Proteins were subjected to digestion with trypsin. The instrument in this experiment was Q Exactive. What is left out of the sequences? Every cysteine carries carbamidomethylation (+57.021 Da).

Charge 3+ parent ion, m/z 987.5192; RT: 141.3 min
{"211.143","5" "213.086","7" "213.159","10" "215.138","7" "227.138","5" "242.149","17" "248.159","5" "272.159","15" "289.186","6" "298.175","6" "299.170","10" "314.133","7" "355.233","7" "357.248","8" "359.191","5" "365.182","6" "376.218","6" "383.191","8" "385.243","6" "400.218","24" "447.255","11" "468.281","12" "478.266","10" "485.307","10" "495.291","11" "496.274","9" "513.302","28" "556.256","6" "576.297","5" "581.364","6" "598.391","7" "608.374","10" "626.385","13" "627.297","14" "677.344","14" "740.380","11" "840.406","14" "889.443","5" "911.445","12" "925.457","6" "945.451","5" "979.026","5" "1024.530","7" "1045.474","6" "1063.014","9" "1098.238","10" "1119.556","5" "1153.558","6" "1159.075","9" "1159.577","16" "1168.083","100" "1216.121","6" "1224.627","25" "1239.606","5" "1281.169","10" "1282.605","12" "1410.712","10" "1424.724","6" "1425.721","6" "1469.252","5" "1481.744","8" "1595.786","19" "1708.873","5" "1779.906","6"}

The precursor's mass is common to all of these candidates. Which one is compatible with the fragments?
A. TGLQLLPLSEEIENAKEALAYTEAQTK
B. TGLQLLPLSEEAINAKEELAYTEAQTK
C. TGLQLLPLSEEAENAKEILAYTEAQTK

B. Matching b and y ions: 18 for A, 23 for B and 19 for C.

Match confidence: 0.99
Assignments: int LP 211.14, int LQ 242.15, y2 248.16, b3 272.16, int PLS 298.18, int GLQ 299.17, int LQL 355.23, y3-NH3 359.19, y3 376.22, b4-NH3 383.19, b4 400.22, y4 447.26, a5 485.31, b5-H2O 495.29, b5-NH3 496.27, b5 513.30, int PLSEE 556.26, y5 576.30, a6 598.39, b6-H2O 608.37, b6 626.39, int PLSEEA 627.30, y6 677.34, y7 840.41, y8 911.45, y9 1024.53, y19++ 1063.01, y20++ 1119.56, y21-H2O++ 1159.08, y21-NH3++ 1159.58, y21++ 1168.08, y22-NH3++ 1216.12, y22++ 1224.63, y23++ 1281.17, y11 1282.61, y12 1410.71, y13 1481.74, y14 1595.79, y15 1708.87, y16 1779.91